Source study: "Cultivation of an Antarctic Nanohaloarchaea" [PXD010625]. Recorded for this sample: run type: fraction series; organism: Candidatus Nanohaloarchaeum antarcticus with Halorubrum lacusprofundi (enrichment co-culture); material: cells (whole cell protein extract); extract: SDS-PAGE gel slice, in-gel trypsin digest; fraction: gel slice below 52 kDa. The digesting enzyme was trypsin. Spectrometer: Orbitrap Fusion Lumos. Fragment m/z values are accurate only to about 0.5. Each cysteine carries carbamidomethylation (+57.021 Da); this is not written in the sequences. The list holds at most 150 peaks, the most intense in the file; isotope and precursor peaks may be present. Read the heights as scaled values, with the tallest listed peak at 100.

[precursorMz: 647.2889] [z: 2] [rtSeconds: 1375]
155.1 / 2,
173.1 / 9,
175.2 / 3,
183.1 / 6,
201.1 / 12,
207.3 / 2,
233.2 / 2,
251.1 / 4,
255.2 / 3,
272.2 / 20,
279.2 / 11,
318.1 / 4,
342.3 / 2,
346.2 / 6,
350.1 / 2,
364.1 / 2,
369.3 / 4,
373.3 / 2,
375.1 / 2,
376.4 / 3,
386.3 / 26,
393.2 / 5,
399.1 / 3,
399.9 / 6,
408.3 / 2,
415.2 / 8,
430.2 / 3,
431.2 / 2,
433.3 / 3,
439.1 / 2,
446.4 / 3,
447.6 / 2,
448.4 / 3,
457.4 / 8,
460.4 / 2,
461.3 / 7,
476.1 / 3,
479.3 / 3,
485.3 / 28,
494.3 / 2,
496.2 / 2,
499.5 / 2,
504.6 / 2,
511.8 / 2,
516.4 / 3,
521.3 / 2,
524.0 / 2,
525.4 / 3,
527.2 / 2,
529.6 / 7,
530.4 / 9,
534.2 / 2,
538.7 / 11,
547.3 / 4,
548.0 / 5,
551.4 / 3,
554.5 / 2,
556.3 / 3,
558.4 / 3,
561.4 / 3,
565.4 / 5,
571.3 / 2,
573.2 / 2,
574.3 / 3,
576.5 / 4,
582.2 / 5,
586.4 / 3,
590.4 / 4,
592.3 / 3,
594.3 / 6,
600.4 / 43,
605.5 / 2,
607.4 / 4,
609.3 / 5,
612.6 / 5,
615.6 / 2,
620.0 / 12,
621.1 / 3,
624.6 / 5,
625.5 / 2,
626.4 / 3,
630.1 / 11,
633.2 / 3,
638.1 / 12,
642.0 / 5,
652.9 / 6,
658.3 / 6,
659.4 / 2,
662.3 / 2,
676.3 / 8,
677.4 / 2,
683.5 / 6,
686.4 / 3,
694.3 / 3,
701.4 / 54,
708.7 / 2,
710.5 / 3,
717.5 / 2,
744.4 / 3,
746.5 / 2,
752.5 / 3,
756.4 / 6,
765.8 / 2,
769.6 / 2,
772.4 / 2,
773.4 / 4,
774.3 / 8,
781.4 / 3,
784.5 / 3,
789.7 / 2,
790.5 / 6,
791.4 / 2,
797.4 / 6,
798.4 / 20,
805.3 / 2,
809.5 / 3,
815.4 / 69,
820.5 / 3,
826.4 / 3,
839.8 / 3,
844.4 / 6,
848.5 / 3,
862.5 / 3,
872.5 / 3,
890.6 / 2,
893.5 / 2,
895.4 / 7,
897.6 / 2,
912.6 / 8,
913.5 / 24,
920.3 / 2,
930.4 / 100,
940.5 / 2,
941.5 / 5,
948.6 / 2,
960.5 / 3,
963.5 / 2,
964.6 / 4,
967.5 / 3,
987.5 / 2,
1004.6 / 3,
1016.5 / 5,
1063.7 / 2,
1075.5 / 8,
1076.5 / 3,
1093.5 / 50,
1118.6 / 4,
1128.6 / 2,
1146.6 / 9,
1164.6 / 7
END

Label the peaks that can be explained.
173.1 a2 | 175.2 y1 | 183.1 b2-H2O | 201.1 b2 | 255.2 y2-NH3 | 272.2 y2 | 346.2 b3-H2O | 364.1 b3 | 369.3 y3-NH3 | 386.3 y3 | 461.3 b4-H2O | 485.3 y4 | 600.4 y5 | 638.1 prec-H2O^2 | 676.3 b6-H2O | 694.3 b6 | 701.4 y6 | 797.4 y7-H2O | 798.4 y7-NH3 | 815.4 y7 | 913.5 y8-NH3 | 930.4 y8 | 1075.5 y9-H2O | 1093.5 y9 | 1146.6 y10-H2O | 1164.6 y10

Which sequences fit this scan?
EAYDNTDVNPR, 0.99

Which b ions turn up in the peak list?
b2, b3 and b6.

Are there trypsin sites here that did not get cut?
None were missed.